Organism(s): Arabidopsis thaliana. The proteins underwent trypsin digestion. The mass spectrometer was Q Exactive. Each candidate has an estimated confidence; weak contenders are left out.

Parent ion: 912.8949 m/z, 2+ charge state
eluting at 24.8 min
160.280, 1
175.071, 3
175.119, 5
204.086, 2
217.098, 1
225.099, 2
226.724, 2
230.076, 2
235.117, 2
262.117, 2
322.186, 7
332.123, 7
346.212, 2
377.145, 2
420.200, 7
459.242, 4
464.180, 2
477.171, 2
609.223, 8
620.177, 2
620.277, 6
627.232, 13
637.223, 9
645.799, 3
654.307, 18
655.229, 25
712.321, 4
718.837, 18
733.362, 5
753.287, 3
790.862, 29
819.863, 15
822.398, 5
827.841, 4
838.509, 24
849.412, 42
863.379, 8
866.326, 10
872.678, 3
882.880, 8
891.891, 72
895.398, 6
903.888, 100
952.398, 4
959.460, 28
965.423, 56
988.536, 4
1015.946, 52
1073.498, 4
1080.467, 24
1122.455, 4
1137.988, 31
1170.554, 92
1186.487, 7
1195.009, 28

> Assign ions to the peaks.
y1 (175.12); y3 (420.20); y5 (620.28); y6 (733.36); y8 (959.46); y9 (1073.50); y10 (1170.55); y11++ (654.31); y14++ (790.86); b6 (655.23); b8 (866.33); y11-NH3++ (645.80); b6-H2O (637.22); a6 (627.23); precursor-H2O++ (903.89); int. HP (235.12); int. AEM (332.12)

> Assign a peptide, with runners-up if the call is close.
#1 EDGTDHPNPEIAEMNR - 99%

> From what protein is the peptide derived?
Pre-mRNA-splicing factor 38 (PRP38, Q8LB54), residues 328 to 343.

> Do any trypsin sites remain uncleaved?
No.